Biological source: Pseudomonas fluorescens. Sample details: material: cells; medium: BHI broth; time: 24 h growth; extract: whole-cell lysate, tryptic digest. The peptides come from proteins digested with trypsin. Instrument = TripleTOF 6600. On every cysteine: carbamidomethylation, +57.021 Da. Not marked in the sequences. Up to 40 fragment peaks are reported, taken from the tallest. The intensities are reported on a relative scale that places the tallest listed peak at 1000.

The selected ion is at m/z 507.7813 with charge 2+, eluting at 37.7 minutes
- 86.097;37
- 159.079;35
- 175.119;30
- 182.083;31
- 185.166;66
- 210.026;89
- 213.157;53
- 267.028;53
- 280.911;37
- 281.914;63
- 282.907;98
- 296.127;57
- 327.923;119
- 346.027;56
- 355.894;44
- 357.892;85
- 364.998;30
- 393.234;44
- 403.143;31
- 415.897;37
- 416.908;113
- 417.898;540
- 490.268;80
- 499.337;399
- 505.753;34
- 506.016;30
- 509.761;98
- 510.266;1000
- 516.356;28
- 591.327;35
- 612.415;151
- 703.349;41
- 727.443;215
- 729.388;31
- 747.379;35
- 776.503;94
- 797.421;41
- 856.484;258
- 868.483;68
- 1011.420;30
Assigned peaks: 175.12 = y_1 | 499.34 = y_4 | 612.42 = y_5 | 727.44 = y_6 | 856.48 = y_7 | 159.08 = b_2 | 403.14 = b_4 | 86.10 = L/I immonium
Ranked matches: {"SAEDLPKVR": "99%"}
PTMs: none
Molecular formula: C43H75N13O15
Theoretical neutral mass: 1013.5506 Da
Explained intensity: 26%
Bonds covered: 5 of 8
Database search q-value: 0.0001
Taxon: Pseudomonas fluorescens